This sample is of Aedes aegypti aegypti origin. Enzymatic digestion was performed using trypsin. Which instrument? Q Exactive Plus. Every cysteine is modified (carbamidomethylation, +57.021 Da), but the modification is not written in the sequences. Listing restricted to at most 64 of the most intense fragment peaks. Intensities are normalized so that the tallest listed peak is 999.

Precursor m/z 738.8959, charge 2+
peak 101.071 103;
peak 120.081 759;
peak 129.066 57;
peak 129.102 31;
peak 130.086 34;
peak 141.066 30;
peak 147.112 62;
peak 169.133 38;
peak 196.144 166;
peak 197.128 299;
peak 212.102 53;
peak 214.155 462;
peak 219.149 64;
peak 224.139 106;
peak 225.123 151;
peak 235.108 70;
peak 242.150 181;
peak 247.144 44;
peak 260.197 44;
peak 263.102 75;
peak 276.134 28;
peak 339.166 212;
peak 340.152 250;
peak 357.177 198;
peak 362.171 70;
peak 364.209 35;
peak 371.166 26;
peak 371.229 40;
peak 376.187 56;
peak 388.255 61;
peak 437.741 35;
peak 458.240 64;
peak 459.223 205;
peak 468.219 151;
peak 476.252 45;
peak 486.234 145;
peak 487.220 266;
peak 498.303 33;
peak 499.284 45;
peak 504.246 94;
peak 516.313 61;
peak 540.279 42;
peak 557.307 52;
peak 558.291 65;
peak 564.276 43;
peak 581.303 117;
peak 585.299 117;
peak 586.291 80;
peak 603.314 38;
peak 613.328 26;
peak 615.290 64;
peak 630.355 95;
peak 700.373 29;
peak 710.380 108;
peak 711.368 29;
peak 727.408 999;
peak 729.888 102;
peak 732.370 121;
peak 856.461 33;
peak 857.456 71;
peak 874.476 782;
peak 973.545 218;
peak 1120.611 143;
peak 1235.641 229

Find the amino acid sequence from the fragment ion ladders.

Converting the precursor at m/z 738.8959 (2+) to neutral mass gives 1475.777 Da.

From a start of water plus a proton (19.018), the y ions read from the C-terminal end:
y1 147.112: +128.094 = K
y2 260.197: +113.085 = L/I
y3 388.255: +128.058 = Q
y4 516.313: +128.058 = Q
y5 630.355: +114.042 = N
y6 727.408: +97.053 = P
y7 874.476: +147.068 = F
y8 973.545: +99.069 = V
y9 1120.611: +147.066 = F
y10 1235.641: +115.030 = D
Last y ion to MH+: 241.14 = possibly L/I + Q

The b series goes from the N-terminus, and its starting value is a proton (1.007):
b2 242.150: +241.143 = possibly L/I + Q
b3 357.177: +115.027 = D
b4 504.246: +147.069 = F
b5 603.314: +99.068 = V

Putting the steps together: [241.143 Da]DFVFPNQQLK. This is not a full sequence. Leu and Ile weigh the same, so both are written L.

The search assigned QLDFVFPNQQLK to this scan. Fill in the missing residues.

241.143 Da is QL, whose residues add up to 241.143.
The peptide's calculated mass is 1475.777 Da.

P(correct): 99%
Labelled peaks:
y1: 147.112
y2: 260.197
y3: 388.255
y4: 516.313
y5: 630.355
y6: 727.408
y6²⁺: 364.209
y7: 874.476
y7²⁺: 437.741
y8: 973.545
y9: 1120.611
y10: 1235.641
b2: 242.150
b3: 357.177
b4: 504.246
b5: 603.314
y1-H2O: 129.102
y1-NH3: 130.086
y3-NH3: 371.229
y4-H2O: 498.303
y4-NH3: 499.284
y5-NH3: 613.328
y6-NH3: 710.380
y7-NH3: 857.456
b2-H2O: 224.139
b2-NH3: 225.123
b3-H2O: 339.166
b3-NH3: 340.152
b4-H2O: 486.234
b4-NH3: 487.220
b5-H2O: 585.299
b5-NH3: 586.291
b6-H2O: 732.370
a1: 101.071
a2: 214.155
a4: 476.252
precursor-H2O²⁺: 729.888
int. PN: 212.102
int. FV-CO: 219.149
int. DF-CO: 235.108
int. FV: 247.144
int. DF: 263.102
int. DFV: 362.171
int. NQQ: 371.166
int. LDF: 376.187
int. VFPN: 458.240
int. PNQQ: 468.219
int. PNQQL: 581.303
F immonium: 120.081